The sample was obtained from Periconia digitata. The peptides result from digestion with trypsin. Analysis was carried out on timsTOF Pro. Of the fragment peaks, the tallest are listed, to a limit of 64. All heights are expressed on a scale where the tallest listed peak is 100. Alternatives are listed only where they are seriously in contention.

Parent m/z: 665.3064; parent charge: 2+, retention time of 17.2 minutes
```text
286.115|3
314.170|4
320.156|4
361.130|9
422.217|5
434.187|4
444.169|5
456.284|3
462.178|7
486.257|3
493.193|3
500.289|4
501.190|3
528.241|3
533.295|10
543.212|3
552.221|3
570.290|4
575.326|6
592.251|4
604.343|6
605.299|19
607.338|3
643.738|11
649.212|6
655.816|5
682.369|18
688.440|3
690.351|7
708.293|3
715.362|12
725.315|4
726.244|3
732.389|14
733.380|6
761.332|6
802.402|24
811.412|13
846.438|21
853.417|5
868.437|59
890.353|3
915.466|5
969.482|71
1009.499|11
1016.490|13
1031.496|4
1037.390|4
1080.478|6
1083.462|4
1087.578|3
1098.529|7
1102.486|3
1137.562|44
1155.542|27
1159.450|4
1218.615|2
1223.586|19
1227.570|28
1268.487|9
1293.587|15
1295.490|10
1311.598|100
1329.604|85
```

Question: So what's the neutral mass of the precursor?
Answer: 1328.598 Da. Working: subtract the proton mass 1.00728 from the m/z, then multiply by 2.

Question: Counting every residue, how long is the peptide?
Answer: A total of 13 residues.

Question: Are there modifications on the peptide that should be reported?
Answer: No, none to report.

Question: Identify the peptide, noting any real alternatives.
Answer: SSGETGELFSSTK, high, 99%

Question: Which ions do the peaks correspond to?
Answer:
361.130: b4
422.217: y4
434.187: a5
444.169: b5-H2O
462.178: b5
501.190: b6-H2O
682.369: y6
761.332: b8
811.412: y7
868.437: y8
969.482: y9
1098.529: y10
1155.542: y11
1329.604: parent

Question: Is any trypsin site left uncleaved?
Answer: None were missed.

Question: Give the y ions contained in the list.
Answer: y4, y6, y7, y8, y9, y10 and y11.

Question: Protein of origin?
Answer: Dipeptidyl-peptidase V (PDIGIT_LOCUS14512, A0A9W4XWS1), residues 429 to 441.

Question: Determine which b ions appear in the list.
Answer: b4, b5 and b8.